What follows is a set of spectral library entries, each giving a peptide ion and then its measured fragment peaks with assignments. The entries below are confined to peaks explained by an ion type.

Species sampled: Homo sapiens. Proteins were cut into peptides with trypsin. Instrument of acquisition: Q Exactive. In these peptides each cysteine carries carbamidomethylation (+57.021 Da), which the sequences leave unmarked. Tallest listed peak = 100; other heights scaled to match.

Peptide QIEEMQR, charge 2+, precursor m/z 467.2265
158.092 2 [y(1)-NH3]
175.118 16 [y(1)]
214.154 15 [a(2)]
224.138 8 [b(2)-H2O]
225.122 8 [b(2)-NH3]
241.081 5 [EE-H2O internal]
242.149 2 [b(2)]
259.093 7 [EE internal]
286.151 7 [y(2)-NH3]
303.176 14 [y(2)]
353.180 3 [b(3)-H2O]
354.164 4 [b(3)-NH3]
417.192 3 [y(3)-NH3]
434.216 35 [y(3)]
482.223 3 [b(4)-H2O]
483.211 3 [b(4)-NH3]
545.249 4 [y(4)-H2O]
563.258 40 [y(4)]
613.260 2 [b(5)-H2O]
674.290 15 [y(5)-H2O]
692.300 100 [y(5)]
805.381 10 [y(6)]
Assignment confidence: 0.99

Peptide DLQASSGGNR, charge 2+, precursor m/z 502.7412
158.091 15 [y(1)-NH3]
175.118 89 [y(1)]
201.123 56 [a(2)]
229.118 17 [b(2)]
490.230 36 [y(5)]
577.267 72 [y(6)]
648.303 100 [y(7)]
758.350 24 [y(8)-H2O]
776.362 34 [y(8)]
Assignment confidence: 0.99

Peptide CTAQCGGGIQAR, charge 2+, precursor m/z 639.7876
175.118 19 [y(1)]
234.090 26 [a(2)]
244.074 12 [b(2)-H2O]
262.085 20 [b(2)]
315.110 21 [b(3)-H2O]
333.121 14 [b(3)]
374.212 7 [y(3)]
658.358 83 [y(7)]
818.394 100 [y(8)]
946.454 54 [y(9)]
1017.486 84 [y(10)]
Assignment confidence: 0.99

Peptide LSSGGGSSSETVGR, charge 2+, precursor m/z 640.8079
147.076 2 [SS-CO internal]
157.062 2 [SS-H2O internal]
173.128 22 [a(2)]
175.071 2 [SS internal]
175.119 12 [y(1)]
183.113 7 [b(2)-H2O]
184.071 3 [SGG-H2O internal]
201.123 15 [b(2)]
202.082 3 [SGG internal]
232.139 21 [y(2)]
259.103 3 [SGGG internal]
270.143 5 [b(3)-H2O]
331.209 6 [y(3)]
432.256 16 [y(4)]
540.751 5 [y(12)²⁺]
561.297 3 [y(5)]
575.258 9 [y(13)-H2O²⁺]
648.332 40 [y(6)]
735.362 55 [y(7)]
822.393 30 [y(8)]
879.415 54 [y(9)]
936.437 54 [y(10)]
993.452 97 [y(11)]
1062.485 39 [y(12)-H2O]
1080.490 100 [y(12)]
1149.518 5 [y(13)-H2O]
1167.520 39 [y(13)]
Assignment confidence: 0.99

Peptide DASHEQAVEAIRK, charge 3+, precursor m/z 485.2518
147.113 31 [y(1)]
159.076 22 [a(2)]
187.071 12 [b(2)]
200.139 10 [y(3)-NH3²⁺]
370.155 11 [b(7)²⁺]
487.338 27 [y(4)]
598.366 11 [y(5)-H2O]
616.380 100 [y(5)]
634.333 12 [y(11)²⁺]
668.261 17 [b(6)]
711.302 11 [a(7)]
715.444 10 [y(6)]
739.299 72 [b(7)]
Assignment confidence: 0.99